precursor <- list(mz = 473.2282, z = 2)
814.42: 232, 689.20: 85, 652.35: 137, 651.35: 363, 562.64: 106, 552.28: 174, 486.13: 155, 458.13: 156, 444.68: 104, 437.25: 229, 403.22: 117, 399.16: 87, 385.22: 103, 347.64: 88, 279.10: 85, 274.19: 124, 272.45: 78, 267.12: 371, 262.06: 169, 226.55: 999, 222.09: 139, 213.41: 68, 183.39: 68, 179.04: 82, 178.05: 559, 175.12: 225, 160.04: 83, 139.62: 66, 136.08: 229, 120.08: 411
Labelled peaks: 175.12 y1, 274.19 y2, 437.25 y3, 552.28 y4, 651.35 y5, 814.42 y6, 267.12 a2, 136.08 Imm-Y
Match: MYVDYVR
Match probability: 0.99
Explained intensity: 33% | Backbone bonds with an ion: 6 of 6 | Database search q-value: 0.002 | Order not shown by the fragments: none

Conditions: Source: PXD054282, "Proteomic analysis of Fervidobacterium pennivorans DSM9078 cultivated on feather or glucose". The biological source of the sample is Fervidobacterium pennivorans DSM 9078. The sample: strain: DSM 9078; genome: CP003260. Digested with trypsin. The mass spectrometer used for acquisition was Orbitrap Exploris 480.